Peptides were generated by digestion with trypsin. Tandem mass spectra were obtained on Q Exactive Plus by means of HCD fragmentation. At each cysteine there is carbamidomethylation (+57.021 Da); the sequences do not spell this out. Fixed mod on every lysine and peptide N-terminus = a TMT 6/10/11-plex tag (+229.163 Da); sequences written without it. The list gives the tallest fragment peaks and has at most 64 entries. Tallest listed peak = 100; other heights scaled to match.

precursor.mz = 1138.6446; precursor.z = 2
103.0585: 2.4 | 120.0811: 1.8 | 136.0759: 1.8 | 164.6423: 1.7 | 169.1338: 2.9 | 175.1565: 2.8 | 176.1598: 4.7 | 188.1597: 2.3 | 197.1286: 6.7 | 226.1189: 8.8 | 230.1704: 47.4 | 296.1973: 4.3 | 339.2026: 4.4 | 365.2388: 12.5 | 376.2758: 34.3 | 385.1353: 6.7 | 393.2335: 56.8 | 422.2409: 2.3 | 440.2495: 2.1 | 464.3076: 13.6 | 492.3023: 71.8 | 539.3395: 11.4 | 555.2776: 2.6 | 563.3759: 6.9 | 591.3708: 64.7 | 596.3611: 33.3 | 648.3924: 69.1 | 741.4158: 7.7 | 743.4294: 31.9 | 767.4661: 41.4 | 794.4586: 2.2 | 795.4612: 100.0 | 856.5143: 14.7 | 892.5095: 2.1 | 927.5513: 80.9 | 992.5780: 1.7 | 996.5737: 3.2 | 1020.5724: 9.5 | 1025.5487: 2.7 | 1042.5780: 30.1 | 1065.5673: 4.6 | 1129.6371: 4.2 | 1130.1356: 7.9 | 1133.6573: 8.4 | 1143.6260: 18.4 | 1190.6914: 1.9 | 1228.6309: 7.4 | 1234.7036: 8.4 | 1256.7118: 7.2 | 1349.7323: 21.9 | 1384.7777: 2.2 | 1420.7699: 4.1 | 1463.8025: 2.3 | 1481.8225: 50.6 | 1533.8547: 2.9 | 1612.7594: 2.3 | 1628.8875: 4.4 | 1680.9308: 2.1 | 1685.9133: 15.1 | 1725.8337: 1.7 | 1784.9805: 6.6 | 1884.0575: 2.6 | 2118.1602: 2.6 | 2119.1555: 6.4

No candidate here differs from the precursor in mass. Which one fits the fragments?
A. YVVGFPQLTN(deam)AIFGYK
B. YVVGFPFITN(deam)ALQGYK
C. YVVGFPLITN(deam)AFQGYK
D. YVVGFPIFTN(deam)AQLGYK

Select A (YVVGFPQLTN(deam)AIFGYK).

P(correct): 0.99
Assigned peaks: {"immonium F": 120.0811, "immonium Y": 136.0759, "int. PQ": 226.1189, "whole tag": 230.1704, "int. PQL": 339.2026, "a1+": 365.2388, "y1+": 376.2758, "b1+": 393.2335, "int. PQLT": 440.2495, "a2+": 464.3076, "b2+": 492.3023, "y2+": 539.3395, "int. PQLTN(deam)": 555.2776, "a3+": 563.3759, "b3+": 591.3708, "y3+": 596.3611, "b4+": 648.3924, "y11++": 741.4158, "y4+": 743.4294, "a5+": 767.4661, "b5+": 795.4612, "y5+": 856.5143, "b6+": 892.5095, "y6+": 927.5513, "a7+": 992.5780, "b7+": 1020.5724, "y7-NH3+": 1025.5487, "y7+": 1042.5780, "parent-H2O++": 1129.6371, "parent-NH3++": 1130.1356, "b8+": 1133.6573, "y8+": 1143.6260, "b9+": 1234.7036, "y9+": 1256.7118, "b10+": 1349.7323, "y10+": 1384.7777, "b11+": 1420.7699, "y11-H2O+": 1463.8025, "y11+": 1481.8225, "b12+": 1533.8547, "y12+": 1628.8875, "b13+": 1680.9308, "y13+": 1685.9133, "y14+": 1784.9805, "y15+": 1884.0575}